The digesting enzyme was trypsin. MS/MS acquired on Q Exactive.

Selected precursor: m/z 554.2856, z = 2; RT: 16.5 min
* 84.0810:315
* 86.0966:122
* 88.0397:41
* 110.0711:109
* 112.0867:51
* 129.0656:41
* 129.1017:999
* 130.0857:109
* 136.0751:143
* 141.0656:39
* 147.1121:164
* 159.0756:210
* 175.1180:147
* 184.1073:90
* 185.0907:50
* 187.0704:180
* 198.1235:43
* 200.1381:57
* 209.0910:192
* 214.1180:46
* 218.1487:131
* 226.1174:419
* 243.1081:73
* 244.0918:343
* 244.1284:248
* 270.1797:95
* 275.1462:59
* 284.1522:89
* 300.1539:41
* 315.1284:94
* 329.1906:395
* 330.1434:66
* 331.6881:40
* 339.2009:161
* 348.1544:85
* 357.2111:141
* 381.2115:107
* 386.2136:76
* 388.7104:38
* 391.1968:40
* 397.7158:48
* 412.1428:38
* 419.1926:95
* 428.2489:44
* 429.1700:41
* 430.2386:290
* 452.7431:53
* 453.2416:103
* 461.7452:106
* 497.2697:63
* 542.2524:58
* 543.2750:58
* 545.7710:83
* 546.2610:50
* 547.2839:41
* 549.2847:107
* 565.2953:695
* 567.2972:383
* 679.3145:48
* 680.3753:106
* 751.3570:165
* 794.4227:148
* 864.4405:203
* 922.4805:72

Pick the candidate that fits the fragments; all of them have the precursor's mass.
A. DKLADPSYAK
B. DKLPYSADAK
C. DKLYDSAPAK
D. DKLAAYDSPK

Option: A; peptide: DKLADPSYAK. Matched b and y ion counts: 10 for A, 6 for B, 6 for C and 6 for D.

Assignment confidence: 99%
Peak labels: 84.0810 imm. K-NH3 | 86.0966 imm. L/I | 88.0397 a1 | 129.1017 y1-H2O | 130.0857 y1-NH3 | 136.0751 imm. Y | 147.1121 y1 | 200.1381 y2-H2O | 218.1487 y2 | 226.1174 b2-H2O | 244.1284 b2 | 300.1539 int. LAD | 330.1434 int. PSY-H2O | 339.2009 b3-H2O | 348.1544 int. PSY | 357.2111 b3 | 381.2115 y3 | 419.1926 int. PSYA | 428.2489 b4 | 543.2750 b5 | 545.7710 precursor-NH3++ | 547.2839 y5-H2O | 565.2953 y5 | 751.3570 y7 | 864.4405 y8
Likely interfering peptide: DAGANLHTPGR, charge 2, m/z 554.77; its peaks: 175.1180 y1 | 187.0704 b2 | 244.0918 b3 | 315.1284 b4 | 329.1906 y3 | 429.1700 b5 | 430.2386 y4 | 542.2524 b6 | 567.2972 y5 | 679.3145 b7 | 794.4227 y7 | 922.4805 y9